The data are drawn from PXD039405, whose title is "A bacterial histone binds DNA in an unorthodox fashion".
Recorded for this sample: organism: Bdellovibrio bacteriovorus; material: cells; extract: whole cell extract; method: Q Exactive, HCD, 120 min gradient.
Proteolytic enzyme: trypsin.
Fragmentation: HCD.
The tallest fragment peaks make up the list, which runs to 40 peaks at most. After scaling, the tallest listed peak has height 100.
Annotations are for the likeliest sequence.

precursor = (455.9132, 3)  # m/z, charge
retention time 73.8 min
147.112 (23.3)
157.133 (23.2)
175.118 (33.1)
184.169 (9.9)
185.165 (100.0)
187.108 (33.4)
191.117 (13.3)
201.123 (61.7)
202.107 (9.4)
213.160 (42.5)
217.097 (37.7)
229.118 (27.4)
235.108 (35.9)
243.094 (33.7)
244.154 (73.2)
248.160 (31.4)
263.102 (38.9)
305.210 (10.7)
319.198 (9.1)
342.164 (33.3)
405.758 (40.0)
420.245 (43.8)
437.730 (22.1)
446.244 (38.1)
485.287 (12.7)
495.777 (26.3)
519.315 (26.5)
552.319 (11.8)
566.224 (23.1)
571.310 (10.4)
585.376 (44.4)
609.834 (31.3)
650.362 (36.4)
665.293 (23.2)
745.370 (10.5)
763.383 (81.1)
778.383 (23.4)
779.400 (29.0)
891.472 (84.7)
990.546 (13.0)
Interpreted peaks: y1 at 147.11 | int(IV-CO) at 185.17 | int(VT) at 201.12 | int(IV) at 213.16 | int(DI) at 229.12 | a2 at 235.11 | y2 at 248.16 | b2 at 263.10 | y3 at 319.20 | y4 at 420.25 | y8-NH3^2 at 437.73 | y8^2 at 446.24 | y9^2 at 495.78 | y5 at 519.32 | y10^2 at 552.32 | y11^2 at 609.83 | y7-H2O at 745.37 | y7 at 763.38 | y8 at 891.47 | y9 at 990.55
Peptide matches:
1) FDIVKDEVTATK [0.99]
Mods: none | Monoisotopic mass: 1364.7187 Da | Error: -0.7 ppm | Cleavages seen: 10 of 11 | Organism: Bdellovibrio bacteriovorus | Neutral mass: 1364.718 Da | Stretches of unproven order: D6-E7